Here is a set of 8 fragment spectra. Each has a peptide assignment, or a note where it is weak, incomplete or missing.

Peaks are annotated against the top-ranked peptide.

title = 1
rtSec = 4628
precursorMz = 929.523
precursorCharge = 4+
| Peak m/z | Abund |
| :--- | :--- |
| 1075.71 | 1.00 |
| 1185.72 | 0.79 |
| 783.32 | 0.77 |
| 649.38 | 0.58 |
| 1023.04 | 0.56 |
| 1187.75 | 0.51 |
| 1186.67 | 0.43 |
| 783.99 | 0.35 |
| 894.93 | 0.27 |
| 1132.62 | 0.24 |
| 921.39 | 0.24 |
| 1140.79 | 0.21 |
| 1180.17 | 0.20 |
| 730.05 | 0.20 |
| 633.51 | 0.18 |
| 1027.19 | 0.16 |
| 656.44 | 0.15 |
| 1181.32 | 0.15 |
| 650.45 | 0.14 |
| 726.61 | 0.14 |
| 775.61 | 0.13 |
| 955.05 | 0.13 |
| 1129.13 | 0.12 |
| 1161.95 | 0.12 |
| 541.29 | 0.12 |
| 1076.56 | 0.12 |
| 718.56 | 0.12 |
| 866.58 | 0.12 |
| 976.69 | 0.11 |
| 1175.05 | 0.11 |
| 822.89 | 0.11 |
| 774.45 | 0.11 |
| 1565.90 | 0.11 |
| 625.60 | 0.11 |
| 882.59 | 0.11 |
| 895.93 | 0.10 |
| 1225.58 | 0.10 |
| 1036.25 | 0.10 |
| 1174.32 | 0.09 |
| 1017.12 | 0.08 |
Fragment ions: 649.38 (y_3); 541.29 (y_4^2); 656.44 (y_6^2); 730.05 (y_7^2); 866.58 (y_9^2); 894.93 (y_10^2); 976.69 (y_11^2); 1075.71 (y_13^2); 1132.62 (y_14^2); 1225.58 (y_15^2); 633.51 (b_6^2); 726.61 (b_7^2); 1565.90 (b_8); 783.32 (b_8^2); 882.59 (b_10^2); 1036.25 (b_13^2); 1129.13 (b_14^2); 1023.04 (b_18^3); 955.05 (b_11-H2O^2); 822.89 (y_8^2 or b_9-H2O^2); 1027.19 (y_12^2 or b_13-H2O^2); 650.45 (y_3 M+1)
Candidate peptides:
* (+304.21)-NK(+304.21)P(+15.99)TSLWNPTYGSWFTEK(+304.21)PTK(+304.21)	low
* (+304.21)-NK(+304.21)PTSLW(+15.99)NPTYGSWFTEK(+304.21)PTK(+304.21)	very low
Too few site-determining ions to place the modification firmly.

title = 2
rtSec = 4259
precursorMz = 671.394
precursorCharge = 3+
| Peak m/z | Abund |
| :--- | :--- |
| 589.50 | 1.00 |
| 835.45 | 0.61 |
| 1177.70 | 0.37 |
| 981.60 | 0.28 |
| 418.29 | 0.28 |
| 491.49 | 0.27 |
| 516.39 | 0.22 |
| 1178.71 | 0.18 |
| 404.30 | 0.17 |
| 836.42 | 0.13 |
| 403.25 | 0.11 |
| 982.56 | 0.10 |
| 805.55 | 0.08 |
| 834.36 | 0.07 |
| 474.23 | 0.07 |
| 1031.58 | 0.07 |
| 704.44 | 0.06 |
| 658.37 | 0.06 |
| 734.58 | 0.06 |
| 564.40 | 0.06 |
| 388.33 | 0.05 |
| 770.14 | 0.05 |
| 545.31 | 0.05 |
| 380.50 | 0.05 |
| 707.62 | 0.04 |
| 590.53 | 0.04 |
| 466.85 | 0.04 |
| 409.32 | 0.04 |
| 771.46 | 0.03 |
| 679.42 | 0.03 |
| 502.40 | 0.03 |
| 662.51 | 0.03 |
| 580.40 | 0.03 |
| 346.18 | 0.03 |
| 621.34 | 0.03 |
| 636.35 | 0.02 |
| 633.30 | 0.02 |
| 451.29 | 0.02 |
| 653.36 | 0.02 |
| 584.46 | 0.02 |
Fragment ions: 346.18 (y_4); 403.25 (y_5); 474.23 (y_6); 545.31 (y_7); 658.37 (y_8); 771.46 (y_9); 981.60 (y_11); 491.49 (y_11^2); 1177.70 (y_13); 589.50 (y_13^2); 564.40 (b_2); 679.42 (b_3); 835.45 (b_5); 418.29 (b_5^2); 466.85 (b_6^2); 1031.58 (b_7); 516.39 (b_7^2); 621.34 (b_9^2); 734.58 (b_11^2); 770.14 (b_12^2); 805.55 (b_13^2); 836.42 (b_5 M+1); 982.56 (y_11 M+1); 1178.71 (y_13 M+1)
Candidate peptides:
* MK(+304.21)DGVPVPLIIAAGGGGR	high
PTMs: a TMTpro tag on K2; Molecular formula: C83[13C]7H155N23[15N]2O24S; Theoretical neutral mass: 2011.1573 Da; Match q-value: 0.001

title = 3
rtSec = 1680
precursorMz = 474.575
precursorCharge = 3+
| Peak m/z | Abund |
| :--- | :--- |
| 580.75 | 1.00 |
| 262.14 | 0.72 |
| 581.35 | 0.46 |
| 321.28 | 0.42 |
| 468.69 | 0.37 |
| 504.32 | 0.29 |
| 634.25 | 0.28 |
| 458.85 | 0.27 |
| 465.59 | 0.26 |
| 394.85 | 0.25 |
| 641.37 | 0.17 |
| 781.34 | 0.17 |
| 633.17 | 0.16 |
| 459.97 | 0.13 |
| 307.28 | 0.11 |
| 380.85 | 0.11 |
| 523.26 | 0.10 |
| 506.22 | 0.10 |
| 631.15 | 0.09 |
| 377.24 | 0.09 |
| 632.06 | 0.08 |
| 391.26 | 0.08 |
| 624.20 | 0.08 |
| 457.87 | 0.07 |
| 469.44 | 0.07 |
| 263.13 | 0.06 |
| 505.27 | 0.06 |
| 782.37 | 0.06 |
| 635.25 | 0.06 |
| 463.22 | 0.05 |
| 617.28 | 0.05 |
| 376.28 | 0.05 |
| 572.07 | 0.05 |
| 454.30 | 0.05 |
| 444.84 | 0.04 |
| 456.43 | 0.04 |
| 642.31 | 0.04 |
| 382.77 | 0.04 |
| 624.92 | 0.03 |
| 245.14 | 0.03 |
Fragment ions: 262.14 (y_2); 377.24 (y_3); 506.22 (y_4); 634.25 (y_5); 781.34 (y_6); 391.26 (y_6^2); 376.28 (b_1); 504.32 (b_2); 641.37 (b_3); 321.28 (b_3^2); 394.85 (b_4^2); 458.85 (b_5^2); 523.26 (b_6^2); 580.75 (b_7^2); 624.20 (b_8^2); 617.28 (y_5-NH3); 468.69 (parent-H2O^3); 505.27 (b_2 M+1); 635.25 (y_5 M+1); 642.31 (b_3 M+1); 782.37 (y_6 M+1)
Candidate peptides:
* (+304.21)-AQHFQEN(+0.98)SR	high
PTMs: a TMTpro tag on the N-terminus and deamidation on N7; Molecular formula: C54[13C]7H93N17[15N]2O20; Theoretical neutral mass: 1420.7020 Da; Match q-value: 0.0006

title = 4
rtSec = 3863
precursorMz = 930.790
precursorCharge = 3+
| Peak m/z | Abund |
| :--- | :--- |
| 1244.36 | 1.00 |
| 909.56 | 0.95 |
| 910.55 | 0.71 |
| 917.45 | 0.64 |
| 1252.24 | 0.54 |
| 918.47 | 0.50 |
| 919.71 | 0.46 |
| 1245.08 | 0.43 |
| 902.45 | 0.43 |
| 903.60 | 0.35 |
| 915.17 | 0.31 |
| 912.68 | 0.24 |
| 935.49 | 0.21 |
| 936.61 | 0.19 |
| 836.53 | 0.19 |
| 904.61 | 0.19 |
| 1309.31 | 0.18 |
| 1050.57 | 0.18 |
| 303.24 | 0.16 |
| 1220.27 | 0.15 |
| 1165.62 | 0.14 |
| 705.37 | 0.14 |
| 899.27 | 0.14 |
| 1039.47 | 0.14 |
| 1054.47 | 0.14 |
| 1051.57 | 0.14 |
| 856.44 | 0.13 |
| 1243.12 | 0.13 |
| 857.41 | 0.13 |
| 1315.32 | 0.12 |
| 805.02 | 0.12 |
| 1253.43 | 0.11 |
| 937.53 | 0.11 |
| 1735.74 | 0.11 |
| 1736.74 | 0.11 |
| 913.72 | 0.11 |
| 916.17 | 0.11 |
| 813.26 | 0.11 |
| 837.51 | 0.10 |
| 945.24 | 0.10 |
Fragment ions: 902.45 (y_8); 813.26 (y_14^2); 705.37 (b_4); 836.53 (b_5); 935.49 (b_6); 1050.57 (b_7); 1165.62 (b_8); 1735.74 (b_13); 945.24 (b_14^2); 1252.24 (b_20^2); 917.45 (b_6-H2O); 1243.12 (b_20-H2O^2); 837.51 (b_5 M+1); 1051.57 (b_7 M+1); 1736.74 (b_13 M+1)
Candidate peptides:
* (+304.21)-ASEIMVDDEELAQH(+15.99)PATTEDIR	very low
* (+304.21)-ASEIMVDDEELAQHP(+15.99)ATTEDIR	very low
Too few site-determining ions to place the modification firmly.

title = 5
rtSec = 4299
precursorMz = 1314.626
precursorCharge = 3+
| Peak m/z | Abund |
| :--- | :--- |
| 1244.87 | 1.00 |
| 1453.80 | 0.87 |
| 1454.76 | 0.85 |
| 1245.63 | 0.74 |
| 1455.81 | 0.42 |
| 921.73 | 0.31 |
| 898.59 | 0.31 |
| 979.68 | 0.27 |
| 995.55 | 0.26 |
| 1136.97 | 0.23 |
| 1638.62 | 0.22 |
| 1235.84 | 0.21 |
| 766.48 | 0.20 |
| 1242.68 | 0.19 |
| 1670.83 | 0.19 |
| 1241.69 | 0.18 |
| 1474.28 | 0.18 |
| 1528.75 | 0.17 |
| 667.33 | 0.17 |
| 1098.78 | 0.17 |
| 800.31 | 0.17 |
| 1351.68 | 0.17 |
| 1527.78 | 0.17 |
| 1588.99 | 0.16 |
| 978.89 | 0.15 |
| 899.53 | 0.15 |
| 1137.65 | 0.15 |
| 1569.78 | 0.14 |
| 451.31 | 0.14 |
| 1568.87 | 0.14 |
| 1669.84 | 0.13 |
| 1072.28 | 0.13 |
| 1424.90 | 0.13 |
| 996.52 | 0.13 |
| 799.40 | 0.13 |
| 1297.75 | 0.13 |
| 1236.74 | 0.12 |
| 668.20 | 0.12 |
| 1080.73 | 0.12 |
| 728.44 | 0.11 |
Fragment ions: 451.31 (y_1); 667.33 (y_3); 766.48 (y_4); 995.55 (y_6); 1241.69 (y_8); 1453.80 (y_10); 1568.87 (y_11); 1669.84 (y_12); 728.44 (b_5); 799.40 (b_6); 898.59 (b_7); 1098.78 (b_9); 1297.75 (b_11); 1527.78 (b_13); 921.73 (b_17^2); 978.89 (b_18^2); 1072.28 (b_19^2); 1244.87 (b_22^2); 1080.73 (b_9-H2O); 1136.97 (b_20^2 or y_29^3); 899.53 (b_7 M+1); 996.52 (y_6 M+1); 1454.76 (y_10 M+1); 1528.75 (b_13 M+1); 1569.78 (y_11 M+1)
Candidate peptides:
* (+304.21)-ASAGHAVSIAQDDAGADDWETDPDFVNDVSEK(+304.21) at M+1	medium
* (+304.21)-ASAGHAVSIAQ(+0.98)DDAGADDWETDPDFVNDVSEK(+304.21)	very low
The 1 Da shift has two readings: isotope or deamidation.

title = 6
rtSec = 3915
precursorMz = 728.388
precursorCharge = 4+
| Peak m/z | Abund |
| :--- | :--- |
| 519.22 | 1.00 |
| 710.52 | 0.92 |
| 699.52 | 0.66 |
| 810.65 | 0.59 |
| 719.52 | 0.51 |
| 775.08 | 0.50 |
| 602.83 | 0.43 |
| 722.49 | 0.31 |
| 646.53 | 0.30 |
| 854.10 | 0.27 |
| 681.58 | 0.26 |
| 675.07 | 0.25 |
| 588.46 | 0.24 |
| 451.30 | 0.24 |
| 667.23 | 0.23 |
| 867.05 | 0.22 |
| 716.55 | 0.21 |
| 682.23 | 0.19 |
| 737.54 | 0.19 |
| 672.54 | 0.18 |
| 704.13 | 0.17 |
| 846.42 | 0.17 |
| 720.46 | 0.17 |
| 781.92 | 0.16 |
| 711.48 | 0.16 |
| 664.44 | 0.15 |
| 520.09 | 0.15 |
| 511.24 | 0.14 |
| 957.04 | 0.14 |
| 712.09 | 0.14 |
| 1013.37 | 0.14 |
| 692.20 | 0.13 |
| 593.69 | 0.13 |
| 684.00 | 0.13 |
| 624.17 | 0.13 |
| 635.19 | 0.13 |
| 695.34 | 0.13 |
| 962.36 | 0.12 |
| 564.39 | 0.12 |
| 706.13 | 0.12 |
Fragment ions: 451.30 (y_1); 602.83 (y_5^2); 646.53 (y_6^2); 846.42 (y_10^2); 962.36 (b_7); 675.07 (b_11^2); 710.52 (b_12^2); 775.08 (b_13^2); 810.65 (b_14^2); 854.10 (b_15^2); 704.13 (parent-H3PO4^4)
Candidate peptides:
* (+304.21)-ASLGSLEGEAEAEASS(+79.97)PK(+304.21)GK(+304.21)	fairly high
* (+304.21)-ASLGSLEGEAEAEAS(+79.97)SPK(+304.21)GK(+304.21)	very low
Too few site-determining ions to place the modification firmly.
PTMs: a TMTpro tag on the N-terminus, phosphorylation on S16, a TMTpro tag on K18 and a TMTpro tag on K20; Molecular formula: C103[13C]21H208N25[15N]6O45P; Theoretical neutral mass: 2909.5205 Da; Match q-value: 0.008

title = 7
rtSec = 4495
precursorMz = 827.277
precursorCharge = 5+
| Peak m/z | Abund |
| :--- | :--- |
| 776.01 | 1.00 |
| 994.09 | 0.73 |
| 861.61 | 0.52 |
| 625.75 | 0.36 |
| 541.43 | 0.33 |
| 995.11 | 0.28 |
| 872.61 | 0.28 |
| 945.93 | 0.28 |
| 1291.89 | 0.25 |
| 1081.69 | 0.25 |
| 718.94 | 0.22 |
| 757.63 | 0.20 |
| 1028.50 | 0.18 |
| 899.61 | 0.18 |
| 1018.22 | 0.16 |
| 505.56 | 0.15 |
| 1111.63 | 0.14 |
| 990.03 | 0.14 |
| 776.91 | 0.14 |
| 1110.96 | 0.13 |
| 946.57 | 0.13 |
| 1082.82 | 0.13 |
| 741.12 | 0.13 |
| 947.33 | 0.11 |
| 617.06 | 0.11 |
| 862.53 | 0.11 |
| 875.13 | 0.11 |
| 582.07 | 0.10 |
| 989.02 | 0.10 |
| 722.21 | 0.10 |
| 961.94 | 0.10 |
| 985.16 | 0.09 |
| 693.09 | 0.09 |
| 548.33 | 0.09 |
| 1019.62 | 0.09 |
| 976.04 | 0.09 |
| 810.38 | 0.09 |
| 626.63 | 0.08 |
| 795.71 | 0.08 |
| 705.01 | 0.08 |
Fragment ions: 1081.69 (y_4); 541.43 (y_4^2); 757.63 (y_5^2); 872.61 (y_7^2); 1111.63 (y_11^2); 795.71 (y_12^3); 1291.89 (y_14^2); 861.61 (y_14^3); 899.61 (y_15^3); 625.75 (b_6^2); 718.94 (b_7^2); 776.01 (b_8^2); 875.13 (b_10^2); 985.16 (b_12^2); 1018.22 (b_18^3); 976.04 (b_12-H2O^2); 1019.62 (b_13-H2O^2); 1028.50 (b_13^2 or y_18^3); 1082.82 (y_4 M+1)
Candidate peptides:
* (+304.21)-N(+0.98)K(+304.21)PTSLWNPTYGSWFTEK(+304.21)PTK(+304.21)K(+304.21)	fairly high
* (+304.21)-NK(+304.21)PTSLWN(+0.98)PTYGSWFTEK(+304.21)PTK(+304.21)K(+304.21)	very low
Too few site-determining ions to place the modification firmly.
PTMs: a TMTpro tag on the N-terminus, deamidation on N1, a TMTpro tag on K2, a TMTpro tag on K18, a TMTpro tag on K21 and a TMTpro tag on K22; Molecular formula: C162[13C]35H304N34[15N]10O50; Theoretical neutral mass: 4131.3476 Da; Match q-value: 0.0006

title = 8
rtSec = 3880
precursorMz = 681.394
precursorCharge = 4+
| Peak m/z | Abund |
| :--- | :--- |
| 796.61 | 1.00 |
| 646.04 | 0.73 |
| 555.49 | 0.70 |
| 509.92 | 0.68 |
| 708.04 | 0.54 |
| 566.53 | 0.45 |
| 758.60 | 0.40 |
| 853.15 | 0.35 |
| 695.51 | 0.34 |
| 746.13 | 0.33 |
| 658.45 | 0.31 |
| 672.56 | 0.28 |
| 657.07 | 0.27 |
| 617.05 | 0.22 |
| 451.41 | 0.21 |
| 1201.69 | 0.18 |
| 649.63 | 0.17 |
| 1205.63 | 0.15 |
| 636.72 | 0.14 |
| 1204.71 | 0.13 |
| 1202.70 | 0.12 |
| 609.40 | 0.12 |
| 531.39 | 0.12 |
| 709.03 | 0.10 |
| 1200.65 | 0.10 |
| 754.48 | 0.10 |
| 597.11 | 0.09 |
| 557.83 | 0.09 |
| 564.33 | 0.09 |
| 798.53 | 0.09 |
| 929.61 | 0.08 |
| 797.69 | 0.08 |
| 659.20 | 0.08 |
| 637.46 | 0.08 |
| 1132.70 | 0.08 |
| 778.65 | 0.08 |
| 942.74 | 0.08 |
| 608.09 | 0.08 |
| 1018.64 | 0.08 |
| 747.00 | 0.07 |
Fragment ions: 451.41 (y_1); 555.49 (y_4^2); 695.51 (y_6^2); 746.13 (y_7^2); 796.61 (y_8^2); 531.39 (y_8^3); 853.15 (y_9^2); 1018.64 (b_7); 509.92 (b_7^2); 566.53 (b_8^2); 617.05 (b_9^2); 597.11 (y_5-H3PO4^2); 608.09 (b_9-H2O^2); 658.45 (b_10-H2O^2); 708.04 (b_11-H2O^2); 758.60 (b_12-H3PO4^2); 798.53 (b_12-H2O^2); 646.04 (y_5^2 or y_12-H3PO4^3); 657.07 (parent-H3PO4^4)
Candidate peptides:
* (+304.21)-GISQTNLITTVT(+79.97)PEK(+304.21)K(+304.21)	medium
* (+304.21)-GISQTNLITT(+79.97)VTPEK(+304.21)K(+304.21)	very low
Too few site-determining ions to place the modification firmly.

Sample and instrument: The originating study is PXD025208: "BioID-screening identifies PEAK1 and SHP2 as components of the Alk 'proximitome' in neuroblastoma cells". Sample organism: Homo sapiens. The study used BioID proximity labelling to identify proteins near the receptor tyrosine kinase ALK in neuroblastoma cells. Cells expressing inducible ALK-BirA* fusions were stimulated with ALKAL ligands with or without the ALK inhibitor lorlatinib. Biotinylated proteins were pulled down and quantified by TMT multiplexing. Experimental condition: strain: neuroblastoma cell line expressing inducible ALK-BirA*; material: cells; extract: streptavidin pull-down of biotinylated proteins. Enzyme: trypsin. The spectra come from Orbitrap Fusion Lumos, and fragmentation was by CID. Expect fragment mass errors of up to 0.5 m/z.